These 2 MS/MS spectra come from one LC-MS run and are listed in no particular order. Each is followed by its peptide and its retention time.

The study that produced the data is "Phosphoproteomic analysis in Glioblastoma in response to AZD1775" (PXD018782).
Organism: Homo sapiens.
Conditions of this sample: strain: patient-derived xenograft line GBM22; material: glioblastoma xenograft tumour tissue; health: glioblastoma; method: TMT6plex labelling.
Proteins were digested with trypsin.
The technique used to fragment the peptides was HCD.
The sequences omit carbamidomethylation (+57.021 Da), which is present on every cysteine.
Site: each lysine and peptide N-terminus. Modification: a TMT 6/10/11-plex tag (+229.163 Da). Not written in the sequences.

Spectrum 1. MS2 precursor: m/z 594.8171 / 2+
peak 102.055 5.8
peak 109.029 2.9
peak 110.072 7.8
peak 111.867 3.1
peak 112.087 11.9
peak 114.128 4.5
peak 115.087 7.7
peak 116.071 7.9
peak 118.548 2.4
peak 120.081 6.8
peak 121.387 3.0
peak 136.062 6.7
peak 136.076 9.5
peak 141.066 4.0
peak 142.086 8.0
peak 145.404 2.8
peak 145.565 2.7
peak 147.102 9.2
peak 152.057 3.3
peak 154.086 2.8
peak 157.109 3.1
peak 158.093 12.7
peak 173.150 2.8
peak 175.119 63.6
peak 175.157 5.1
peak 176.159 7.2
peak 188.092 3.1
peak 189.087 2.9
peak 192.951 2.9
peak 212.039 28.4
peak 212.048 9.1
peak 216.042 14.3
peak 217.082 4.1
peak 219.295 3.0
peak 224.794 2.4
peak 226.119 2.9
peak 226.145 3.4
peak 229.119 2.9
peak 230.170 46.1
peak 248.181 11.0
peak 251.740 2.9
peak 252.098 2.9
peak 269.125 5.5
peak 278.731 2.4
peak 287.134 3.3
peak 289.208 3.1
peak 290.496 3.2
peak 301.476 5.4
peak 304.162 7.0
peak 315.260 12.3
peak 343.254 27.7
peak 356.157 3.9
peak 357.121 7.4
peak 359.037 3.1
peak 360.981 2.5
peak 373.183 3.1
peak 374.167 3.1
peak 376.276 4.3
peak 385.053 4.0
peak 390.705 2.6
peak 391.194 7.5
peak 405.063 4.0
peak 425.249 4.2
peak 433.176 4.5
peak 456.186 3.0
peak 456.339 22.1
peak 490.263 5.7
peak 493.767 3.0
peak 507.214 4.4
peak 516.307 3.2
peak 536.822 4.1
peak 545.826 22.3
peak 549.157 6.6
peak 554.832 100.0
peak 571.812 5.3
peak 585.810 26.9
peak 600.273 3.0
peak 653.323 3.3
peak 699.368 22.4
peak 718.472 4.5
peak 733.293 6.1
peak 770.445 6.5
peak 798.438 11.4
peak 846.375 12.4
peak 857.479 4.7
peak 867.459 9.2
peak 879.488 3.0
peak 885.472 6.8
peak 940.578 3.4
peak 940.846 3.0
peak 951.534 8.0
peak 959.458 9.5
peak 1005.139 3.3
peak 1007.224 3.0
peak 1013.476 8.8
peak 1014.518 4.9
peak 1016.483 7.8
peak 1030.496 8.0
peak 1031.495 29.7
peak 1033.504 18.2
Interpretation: LIY[Phospho]VSER
Posterior probability: 99%
Could also be: none
Assigned peaks:
175.119 y1
230.170 intact tag
343.254 b1
585.810 precursor-H2O 2+
699.368 b3
545.826 precursor-H3PO4 2+
456.339 b2
216.042 imm Y(ph)
158.093 y1-NH3
846.375 y6
315.260 a1
112.087 imm R-NH3
798.438 b4
136.076 imm Y
867.459 b5-H2O
391.194 y3
304.162 y2
885.472 b5
770.445 a4
733.293 y5
102.055 imm E
490.263 y4
1014.518 b6
857.479 a5
287.134 y2-NH3
374.167 y3-NH3
373.183 y3-H2O
157.109 y1-H2O
Recorded at 75.7 min

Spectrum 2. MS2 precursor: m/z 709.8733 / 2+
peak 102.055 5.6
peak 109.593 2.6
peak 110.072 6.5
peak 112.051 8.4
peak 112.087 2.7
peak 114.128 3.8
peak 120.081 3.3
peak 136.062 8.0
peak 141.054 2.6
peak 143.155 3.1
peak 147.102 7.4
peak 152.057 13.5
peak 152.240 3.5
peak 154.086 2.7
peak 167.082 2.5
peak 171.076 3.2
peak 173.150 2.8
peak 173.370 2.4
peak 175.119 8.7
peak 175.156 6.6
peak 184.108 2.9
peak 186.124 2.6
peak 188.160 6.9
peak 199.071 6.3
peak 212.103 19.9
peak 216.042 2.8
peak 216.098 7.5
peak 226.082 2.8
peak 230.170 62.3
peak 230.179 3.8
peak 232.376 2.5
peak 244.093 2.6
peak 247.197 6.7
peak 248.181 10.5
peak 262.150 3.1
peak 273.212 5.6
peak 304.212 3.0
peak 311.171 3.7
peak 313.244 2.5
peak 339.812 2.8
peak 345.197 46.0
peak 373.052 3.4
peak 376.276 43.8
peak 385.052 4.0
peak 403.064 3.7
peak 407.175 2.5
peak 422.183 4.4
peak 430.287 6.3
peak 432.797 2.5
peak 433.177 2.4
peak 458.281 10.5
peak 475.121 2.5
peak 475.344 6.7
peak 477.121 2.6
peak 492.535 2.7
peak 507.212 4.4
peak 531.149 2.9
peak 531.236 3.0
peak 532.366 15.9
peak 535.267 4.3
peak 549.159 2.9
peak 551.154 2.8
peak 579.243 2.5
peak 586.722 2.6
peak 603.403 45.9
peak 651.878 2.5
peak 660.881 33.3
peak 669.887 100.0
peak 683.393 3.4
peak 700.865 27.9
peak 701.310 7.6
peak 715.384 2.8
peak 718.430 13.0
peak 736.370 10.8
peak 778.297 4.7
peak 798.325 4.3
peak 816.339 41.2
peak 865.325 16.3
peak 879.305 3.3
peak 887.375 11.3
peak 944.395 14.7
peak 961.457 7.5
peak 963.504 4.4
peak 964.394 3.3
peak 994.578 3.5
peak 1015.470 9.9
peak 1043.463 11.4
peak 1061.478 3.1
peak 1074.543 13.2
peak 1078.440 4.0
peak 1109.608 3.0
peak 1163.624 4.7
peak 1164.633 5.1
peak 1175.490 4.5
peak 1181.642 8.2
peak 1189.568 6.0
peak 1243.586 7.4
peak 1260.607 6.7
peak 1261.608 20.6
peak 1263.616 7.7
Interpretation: DLY[Phospho]DAGVK
Posterior probability: 99%
Could also be: none
Assigned peaks:
230.170 intact tag
345.197 b1
603.403 y4
376.276 y1
816.339 b4
660.881 precursor-H3PO4 2+
700.865 precursor-H2O 2+
532.366 y3
944.395 b6
1074.543 y7
718.430 y5
1043.463 b7
887.375 b5
458.281 b2
1015.470 a7
701.310 b3
961.457 y6
475.344 y2
430.287 a2
798.325 b4-H2O
216.042 imm Y(ph)
244.093 DAG internal
Recorded at 61.6 min